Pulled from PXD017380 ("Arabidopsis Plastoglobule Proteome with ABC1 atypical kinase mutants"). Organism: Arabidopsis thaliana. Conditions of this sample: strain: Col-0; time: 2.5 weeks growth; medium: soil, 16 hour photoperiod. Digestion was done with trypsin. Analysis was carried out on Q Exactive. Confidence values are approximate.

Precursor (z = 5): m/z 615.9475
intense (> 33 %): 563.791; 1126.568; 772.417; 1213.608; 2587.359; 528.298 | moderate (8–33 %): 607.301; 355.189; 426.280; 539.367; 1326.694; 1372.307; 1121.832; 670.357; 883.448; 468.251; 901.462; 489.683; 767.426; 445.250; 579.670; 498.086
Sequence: AVLAALPSIFPQIESVLLSPQEPFPHFK (about even, 60%)
What each peak is:
mz,ion
445.250,PSIF internal
468.251,PQIE internal
528.298,y4
563.791,y9++
607.301,y10++
670.357,PSIFPQ internal
772.417,y6
883.448,y7-H2O
901.462,y7
1126.568,y9
1213.608,y10
1326.694,y11